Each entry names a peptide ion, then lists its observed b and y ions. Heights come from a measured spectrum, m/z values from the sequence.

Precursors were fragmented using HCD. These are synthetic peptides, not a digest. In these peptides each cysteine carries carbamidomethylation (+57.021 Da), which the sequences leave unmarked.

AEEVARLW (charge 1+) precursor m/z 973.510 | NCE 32
```text
  201.087=35 b2
  330.130=75 b3
  429.198=32 b4
  474.282=14 y3
  644.388=34 y5
  656.336=100 b6
  769.420=24 b7
  773.430=48 y6
```

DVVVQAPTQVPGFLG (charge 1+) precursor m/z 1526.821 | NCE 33
```text
  215.103=14 b2
  314.171=56 b3
  336.192=3 y3
  413.239=35 b4
  490.266=100 y5
  589.334=15 y6
  612.335=85 b6
  709.388=4 b7
  810.436=8 b8
  915.493=16 y9
  938.494=15 b9
  986.531=6 y10
  1037.563=19 b10
```

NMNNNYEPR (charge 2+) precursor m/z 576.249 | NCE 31
```text
  175.119=15 y1
  246.091=29 b2
  272.172=81 y2
  360.134=8 b3
  396.685=3 y6²⁺
  401.214=22 y3
  453.707=3 y7²⁺
  474.177=4 b4
  564.278=24 y4
  678.321=24 y5
  792.363=41 y6
  906.406=100 y7
```

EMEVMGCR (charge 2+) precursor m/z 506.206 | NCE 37
```text
  175.119=30 y1
  261.090=12 b2
  335.150=4 y2
  390.133=5 b3
  392.171=64 y3
  523.212=100 y4
  622.280=53 y5
  751.323=47 y6
  882.363=4 y7
```

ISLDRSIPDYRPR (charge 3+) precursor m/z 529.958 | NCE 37
```text
  175.119=4 y1
  201.123=2 b2
  272.172=8 y2
  296.172=100 y4²⁺
  402.212=2 y6²⁺
  585.336=2 b5
  591.336=3 y4
  672.367=2 b6
  737.892=2 y12²⁺
  785.452=2 b7
  803.416=1 y6
  997.531=18 b9
```

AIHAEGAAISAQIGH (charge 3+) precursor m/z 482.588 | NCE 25
```text
  156.077=12 y1
  185.128=2 b2
  213.098=20 y2
  227.624=4 y4²⁺
  263.143=5 y5²⁺
  306.659=17 y6²⁺
  322.187=4 b3
  325.666=4 b7²⁺
  326.182=20 y3
  361.185=12 b8²⁺
  363.201=12 y7²⁺
  393.224=3 b4
  417.727=5 b9²⁺
  454.241=18 y4
  461.243=11 b10²⁺
  522.267=4 b5
  525.278=30 y5
  579.289=4 b6
  612.310=93 y6
  650.326=28 b7
  721.363=100 b8
  725.394=8 y7
  796.431=1 y8
  834.447=12 b9
  921.479=1 b10
```

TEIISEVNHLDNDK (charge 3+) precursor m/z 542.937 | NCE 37
```text
  147.113=12 y1
  231.098=100 b2
  262.140=9 y2
  344.182=12 b3
  371.180=5 y6²⁺
  376.183=14 y3
  428.201=5 y7²⁺
  477.736=11 y8²⁺
  491.210=17 y4
  542.257=6 y9²⁺
  585.773=39 y10²⁺
  604.294=26 y5
  642.315=14 y11²⁺
  698.857=3 y12²⁺
  741.353=21 y6
  855.396=24 y7
  954.464=16 y8
  1083.506=7 y9
  1170.539=35 y10
  1283.623=4 y11
```

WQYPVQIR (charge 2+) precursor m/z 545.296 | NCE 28
```text
  175.119=3 y1
  288.203=2 y2
  306.695=7 y5²⁺
  315.145=53 b2
  388.227=5 y6²⁺
  416.262=2 y3
  478.208=10 b3
  515.330=3 y4
  612.383=75 y5
  775.446=100 y6
  903.505=12 y7
```

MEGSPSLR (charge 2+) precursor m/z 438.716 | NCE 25
```text
  175.119=2 y1
  236.648=3 y4²⁺
  261.090=31 b2
  318.112=4 b3
  375.235=1 y3
  405.144=4 b4
  472.288=27 y4
  559.320=5 y5
  616.341=100 y6
  745.384=40 y7
```

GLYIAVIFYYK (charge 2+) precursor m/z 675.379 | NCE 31
```text
  147.113=13 y1
  171.113=13 b2
  310.176=19 y2
  334.176=58 b3
  447.260=10 b4
  473.239=22 y3
  518.297=7 b5
  590.326=8 y9²⁺
  617.366=3 b6
  620.308=34 y4
  733.392=26 y5
  832.460=39 y6
  903.497=100 y7
  1016.582=42 y8
  1179.645=16 y9
```

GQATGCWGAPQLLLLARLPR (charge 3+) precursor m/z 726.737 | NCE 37
```text
  175.119=22 y1
  186.087=70 b2
  257.124=21 b3
  272.172=12 y2
  358.172=5 b4
  385.256=7 y3
  415.194=4 b5
  532.869=3 y9²⁺
  596.898=4 y10²⁺
  612.394=2 y5
  645.424=69 y11²⁺
  680.943=23 y12²⁺
  709.454=100 y13²⁺
  725.478=5 y6
  802.493=74 y14²⁺
  838.562=6 y7
  882.509=27 y15²⁺
  911.019=72 y16²⁺
  951.646=5 y8
  961.543=52 y17²⁺
  997.062=43 y18²⁺
  1289.842=11 y11
  1360.879=2 y12
  1417.900=4 y13
```

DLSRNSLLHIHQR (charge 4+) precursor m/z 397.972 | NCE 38
```text
  175.119=42 y1
  220.622=15 y3²⁺
  229.118=6 b2
  277.164=8 y4²⁺
  303.178=25 y2
  345.693=33 y5²⁺
  346.189=14 b9³⁺
  402.235=8 y6²⁺
  440.236=100 y3
  454.257=9 y11³⁺
  472.251=3 b4
  553.320=87 y4
  559.315=11 y9²⁺
  586.294=2 b5
  690.379=32 y5
  803.464=5 y6
```

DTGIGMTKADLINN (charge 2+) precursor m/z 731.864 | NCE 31
```text
  133.061=87 y1
  217.082=17 b2
  247.104=100 y2
  274.103=41 b3
  360.188=9 y3
  387.187=13 b4
  444.209=7 b5
  575.249=5 b6
  676.297=4 b7
  787.431=7 y7
  804.392=4 b8
  888.479=19 y8
  990.456=22 b10
  1019.519=5 y9
  1076.541=44 y10
  1103.540=38 b11
  1216.624=20 b12
  1330.667=5 b13
```

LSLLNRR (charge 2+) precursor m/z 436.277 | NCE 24
```text
  175.119=100 y1
  201.123=71 b2
  279.677=14 y4²⁺
  314.207=20 b3
  331.220=11 y2
  336.219=67 y5²⁺
  379.735=94 y6²⁺
  445.263=29 y3
  558.347=31 y4
  671.431=25 y5
  697.436=71 b6
  758.463=21 y6
```